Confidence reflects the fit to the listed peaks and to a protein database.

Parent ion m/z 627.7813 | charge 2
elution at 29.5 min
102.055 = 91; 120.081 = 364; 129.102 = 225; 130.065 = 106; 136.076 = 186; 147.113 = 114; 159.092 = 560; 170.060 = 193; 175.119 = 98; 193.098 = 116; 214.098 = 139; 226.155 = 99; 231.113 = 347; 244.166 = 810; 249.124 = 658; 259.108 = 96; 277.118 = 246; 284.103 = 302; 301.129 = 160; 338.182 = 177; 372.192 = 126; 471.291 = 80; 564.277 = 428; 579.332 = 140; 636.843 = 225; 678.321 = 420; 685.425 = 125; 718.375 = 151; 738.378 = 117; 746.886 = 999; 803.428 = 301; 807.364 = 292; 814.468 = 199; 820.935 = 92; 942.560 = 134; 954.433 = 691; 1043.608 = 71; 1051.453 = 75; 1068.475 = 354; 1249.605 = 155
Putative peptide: WNFENPEYR (near certain)
PTMs: none
Calculated monoisotopic mass: 1253.5465 Da
Error: +1.2 ppm
Intensity explained: 41%
Bonds covered: 7 of 8
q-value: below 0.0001
Protein's organism: Cellulophaga lytica
What each peak is: 175.119 (y1) | 338.182 (y2) | 564.277 (y4) | 678.321 (y5) | 807.364 (y6) | 954.433 (y7) | 1068.475 (y8) | 301.129 (b2) | 1051.453 (y8-NH3) | 284.103 (b2-NH3) | 102.055 (E immonium) | 120.081 (F immonium) | 136.076 (Y immonium) | 159.092 (W immonium)
Probable co-eluting peptide: EFLGYDNTKETINLPK (3+), giving 147.113 (y1) | 244.166 (y2) | 277.118 (b2) | 471.291 (y4) | 685.425 (y6) | 814.468 (y7) | 942.560 (y8) | 1043.608 (y9)

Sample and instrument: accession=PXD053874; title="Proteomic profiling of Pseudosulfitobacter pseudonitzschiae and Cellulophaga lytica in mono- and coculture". The study's record names Cellulophaga lytica and Pseudosulfitobacter pseudonitzschiae. Sample details: material: cells from agar colonies; medium: RMAR agar (1.2% agar). The protease used was trypsin. Tandem mass spectra were obtained on Orbitrap Exploris 480 by means of HCD fragmentation.